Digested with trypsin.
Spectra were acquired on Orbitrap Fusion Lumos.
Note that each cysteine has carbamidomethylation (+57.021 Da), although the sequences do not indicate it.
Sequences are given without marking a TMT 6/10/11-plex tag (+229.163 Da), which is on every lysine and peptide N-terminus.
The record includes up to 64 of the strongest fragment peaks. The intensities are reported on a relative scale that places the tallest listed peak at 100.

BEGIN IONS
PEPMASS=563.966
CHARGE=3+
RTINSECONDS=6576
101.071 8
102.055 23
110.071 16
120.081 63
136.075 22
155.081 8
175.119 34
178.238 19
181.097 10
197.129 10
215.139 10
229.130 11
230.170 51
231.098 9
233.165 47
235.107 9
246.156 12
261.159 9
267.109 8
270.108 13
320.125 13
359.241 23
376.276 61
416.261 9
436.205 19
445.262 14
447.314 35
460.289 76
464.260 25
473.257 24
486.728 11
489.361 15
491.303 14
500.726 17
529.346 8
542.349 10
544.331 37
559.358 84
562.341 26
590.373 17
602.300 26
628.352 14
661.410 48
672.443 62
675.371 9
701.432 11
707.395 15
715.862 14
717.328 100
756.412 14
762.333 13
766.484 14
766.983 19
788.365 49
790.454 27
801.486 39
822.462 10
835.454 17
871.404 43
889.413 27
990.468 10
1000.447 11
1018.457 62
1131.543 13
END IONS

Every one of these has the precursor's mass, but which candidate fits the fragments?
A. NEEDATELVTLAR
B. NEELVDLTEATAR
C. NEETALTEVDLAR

The peptide is NEEDATELVTLAR (A).

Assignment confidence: 0.99
Matched peaks:
102.055 → E immonium
175.119 → y1
197.129 → int TL-H2O
215.139 → int TL
229.130 → y2-NH3
230.170 → intact tag
231.098 → int TE
246.156 → y2
359.241 → y3
445.262 → a2
460.289 → y4
473.257 → b2
559.358 → y5
602.300 → b3
672.443 → y6
717.328 → b4
788.365 → b5
801.486 → y7
871.404 → b6-H2O
889.413 → b6
1000.447 → b7-H2O
1018.457 → b7
1131.543 → b8
Probably co-isolated: SQVMDEATALQLR, charge 3, m/z 564.30; its peaks: y3 416.261, y4 529.346, b3 544.331, b4 675.371, y6 701.432